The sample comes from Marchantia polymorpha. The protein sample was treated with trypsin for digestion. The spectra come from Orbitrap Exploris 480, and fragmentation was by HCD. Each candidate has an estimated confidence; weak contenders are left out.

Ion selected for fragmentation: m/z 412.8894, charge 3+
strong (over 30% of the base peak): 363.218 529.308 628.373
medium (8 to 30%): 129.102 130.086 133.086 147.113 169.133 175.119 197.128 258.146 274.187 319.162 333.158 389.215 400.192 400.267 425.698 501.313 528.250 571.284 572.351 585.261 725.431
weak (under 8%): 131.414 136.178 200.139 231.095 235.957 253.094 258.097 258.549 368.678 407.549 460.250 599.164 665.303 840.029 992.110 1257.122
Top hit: NREQHANLVR
Match confidence: 99%
Alternatives: none in contention
Explained intensity: 27%
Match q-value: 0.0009
Observed mass: 1235.646 Da
Order taken from the database: N1-E3
Matched peaks:
ion	m/z
y1	175.119
y2	274.187
y4	501.313
y5	572.351
b3	400.192
b4	528.250
b5	665.303
b5^2+	333.158
b6^2+	368.678
b7^2+	425.698